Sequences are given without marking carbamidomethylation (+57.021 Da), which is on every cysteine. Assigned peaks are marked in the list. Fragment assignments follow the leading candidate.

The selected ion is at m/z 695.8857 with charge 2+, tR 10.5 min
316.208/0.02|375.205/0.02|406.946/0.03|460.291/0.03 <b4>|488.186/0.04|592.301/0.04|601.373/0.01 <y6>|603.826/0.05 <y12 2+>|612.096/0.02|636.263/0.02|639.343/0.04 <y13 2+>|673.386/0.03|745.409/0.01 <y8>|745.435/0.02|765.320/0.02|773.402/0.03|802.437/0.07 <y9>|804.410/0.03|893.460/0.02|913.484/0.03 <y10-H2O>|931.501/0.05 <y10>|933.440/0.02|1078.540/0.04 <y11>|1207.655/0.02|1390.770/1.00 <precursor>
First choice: LAKFEGGSSAKPAK (99%)
Molecular formula: C62H103N17O19; Precursor error: -3.4 ppm; Share of listed intensity explained: 77%; Protein: Accessory factor UbiK family protein (BruAb1_1516, Q57BZ0); Location: 81-94; Organism: Brucella abortus; Precursor neutral mass: 1389.757 Da

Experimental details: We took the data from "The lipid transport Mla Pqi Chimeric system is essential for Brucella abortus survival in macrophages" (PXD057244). The origin of the sample is Brucella abortus. Recorded for this sample: material: cell lysate; extract: Strep-tag affinity pull-down of MpcA (MagStrep XT beads). Protein cleavage by trypsin. Data acquired on timsTOF Pro.